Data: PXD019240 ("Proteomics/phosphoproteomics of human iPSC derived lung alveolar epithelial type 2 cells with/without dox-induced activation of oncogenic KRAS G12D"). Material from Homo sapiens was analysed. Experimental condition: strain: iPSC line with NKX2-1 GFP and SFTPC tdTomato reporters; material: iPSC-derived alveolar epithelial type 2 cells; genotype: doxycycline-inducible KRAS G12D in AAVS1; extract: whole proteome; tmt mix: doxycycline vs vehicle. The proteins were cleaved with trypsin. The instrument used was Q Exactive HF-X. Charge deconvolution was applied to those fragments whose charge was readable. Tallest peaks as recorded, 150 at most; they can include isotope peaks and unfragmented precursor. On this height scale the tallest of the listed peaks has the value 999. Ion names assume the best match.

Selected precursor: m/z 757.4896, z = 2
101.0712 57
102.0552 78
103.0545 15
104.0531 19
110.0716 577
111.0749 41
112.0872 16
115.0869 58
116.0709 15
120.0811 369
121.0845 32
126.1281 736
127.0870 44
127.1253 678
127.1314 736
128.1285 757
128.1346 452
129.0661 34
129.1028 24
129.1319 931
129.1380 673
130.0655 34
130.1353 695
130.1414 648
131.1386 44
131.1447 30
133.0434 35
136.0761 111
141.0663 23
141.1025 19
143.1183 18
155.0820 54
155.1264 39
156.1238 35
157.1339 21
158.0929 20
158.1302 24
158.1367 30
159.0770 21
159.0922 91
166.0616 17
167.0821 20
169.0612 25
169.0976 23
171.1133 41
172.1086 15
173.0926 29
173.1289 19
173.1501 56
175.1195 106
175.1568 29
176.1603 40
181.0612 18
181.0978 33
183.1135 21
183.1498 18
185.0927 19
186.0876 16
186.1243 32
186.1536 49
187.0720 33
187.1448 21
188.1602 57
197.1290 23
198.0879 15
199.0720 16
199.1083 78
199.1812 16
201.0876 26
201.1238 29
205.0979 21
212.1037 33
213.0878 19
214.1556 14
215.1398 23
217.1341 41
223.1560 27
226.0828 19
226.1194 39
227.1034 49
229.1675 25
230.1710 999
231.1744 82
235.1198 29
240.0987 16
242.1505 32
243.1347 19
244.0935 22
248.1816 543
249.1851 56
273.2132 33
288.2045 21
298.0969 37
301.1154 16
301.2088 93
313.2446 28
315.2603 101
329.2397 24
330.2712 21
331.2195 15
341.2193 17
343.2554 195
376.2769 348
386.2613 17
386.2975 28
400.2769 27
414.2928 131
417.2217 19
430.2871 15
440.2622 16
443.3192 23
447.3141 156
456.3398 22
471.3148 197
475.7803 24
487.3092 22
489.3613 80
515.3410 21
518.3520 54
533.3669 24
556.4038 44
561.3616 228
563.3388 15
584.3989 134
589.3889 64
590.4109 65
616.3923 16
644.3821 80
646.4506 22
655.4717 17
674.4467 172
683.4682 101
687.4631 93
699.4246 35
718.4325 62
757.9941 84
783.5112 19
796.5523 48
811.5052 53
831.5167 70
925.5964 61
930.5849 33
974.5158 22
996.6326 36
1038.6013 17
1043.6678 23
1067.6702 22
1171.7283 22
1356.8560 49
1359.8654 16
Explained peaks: 376.2769 (y1 +K[TMT6plex]) | 447.3141 (y2 +A) | 518.3520 (y3 +A) | 589.3889 (y4 +A) | 718.4325 (y5 +E) | 831.5167 (y6 +L) | 930.5849 (y7 +V) | 1043.6678 (y8 +L) | 1171.7283 (y9 +Q) | 343.2554 (b1 +[TMT6plex]-L) | 471.3148 (b2 +Q) | 584.3989 (b3 +L) | 683.4682 (b4 +V) | 796.5523 (b5 +L) | 925.5964 (b6 +E) | 996.6326 (b7 +A) | 1067.6702 (b8 +A) | 430.2871 (y2-NH3) | 315.2603 (a1) | 443.3192 (a2) | 556.4038 (a3) | 655.4717 (a4) | 341.2193 (int(QLV)) | 101.0712 (Imm-Q) | 102.0552 (Imm-E) | 230.1710 (tag ion) | 126.1281 (reporter) | 127.1253 (reporter) | 127.1314 (reporter) | 128.1285 (reporter) | 128.1346 (reporter) | 129.1319 (reporter) | 129.1380 (reporter) | 130.1353 (reporter) | 130.1414 (reporter) | 131.1386 (reporter) | 131.1447 (reporter) | 231.1744 (tag ion isotope)
Candidate: [TMT6plex]-LQLVLEAAAK[TMT6plex]
ID confidence: secure
Formula: C64[13C]8H126N14[15N]2O18
Theoretical neutral mass: 1512.9645 Da
Intensity explained: 63%
Backbone bonds with an ion: 9 of 9
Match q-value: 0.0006
Precursor neutral mass: 1512.965 Da